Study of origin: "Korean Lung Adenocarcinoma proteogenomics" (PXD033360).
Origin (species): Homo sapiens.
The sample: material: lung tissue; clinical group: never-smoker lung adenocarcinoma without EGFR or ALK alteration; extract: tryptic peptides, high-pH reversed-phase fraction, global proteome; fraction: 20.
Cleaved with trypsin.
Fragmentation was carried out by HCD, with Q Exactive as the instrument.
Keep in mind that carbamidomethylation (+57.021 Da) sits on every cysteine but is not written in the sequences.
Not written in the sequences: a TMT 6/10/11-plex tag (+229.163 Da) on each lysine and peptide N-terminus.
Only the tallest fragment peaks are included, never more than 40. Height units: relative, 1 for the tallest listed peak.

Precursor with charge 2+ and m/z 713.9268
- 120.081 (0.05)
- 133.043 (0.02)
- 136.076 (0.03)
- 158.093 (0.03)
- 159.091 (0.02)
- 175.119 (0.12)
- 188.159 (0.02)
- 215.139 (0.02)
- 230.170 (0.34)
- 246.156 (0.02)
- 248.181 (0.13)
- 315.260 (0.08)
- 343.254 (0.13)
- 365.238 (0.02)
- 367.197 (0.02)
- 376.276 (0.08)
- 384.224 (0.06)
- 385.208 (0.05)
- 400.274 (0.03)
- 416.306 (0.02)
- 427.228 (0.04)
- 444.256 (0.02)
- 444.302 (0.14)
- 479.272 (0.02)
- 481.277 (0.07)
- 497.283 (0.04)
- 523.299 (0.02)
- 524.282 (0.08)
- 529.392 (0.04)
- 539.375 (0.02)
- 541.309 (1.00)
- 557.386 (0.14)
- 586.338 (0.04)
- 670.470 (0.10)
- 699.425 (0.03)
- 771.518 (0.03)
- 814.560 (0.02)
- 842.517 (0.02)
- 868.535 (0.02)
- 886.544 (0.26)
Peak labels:
y(1) +R 175.119
y(2) +A 246.156
y(4) +PT 444.256
y(5) +P 541.309
b(1) +L 343.254
b(2) +T 444.302
b(3) +L 557.386
b(4) +L 670.470
b(5) +T 771.518
b(6) +D 886.544
y(1)-NH3 158.093
y(4)-NH3 427.228
y(5)-H2O 523.299
y(5)-NH3 524.282
b(3)-H2O 539.375
b(6)-H2O 868.535
a(1) 315.260
a(2) 416.306
a(3) 529.392
int(TL) 215.139
int(PPTA) 367.197
whole tag 230.170
Likeliest peptide: LTLLTDPPTAR, 0.99
PTMs: only the fixed ones
Elemental formula: C61[13C]4H112N15[15N]O19
Calculated mass: 1425.8394 Da
Precursor error: -0.3 ppm
Bonds covered: 9 of 10
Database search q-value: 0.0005
Organism: Homo sapiens
Precursor neutral mass: 1425.839 Da
Order taken from the database: P8-T9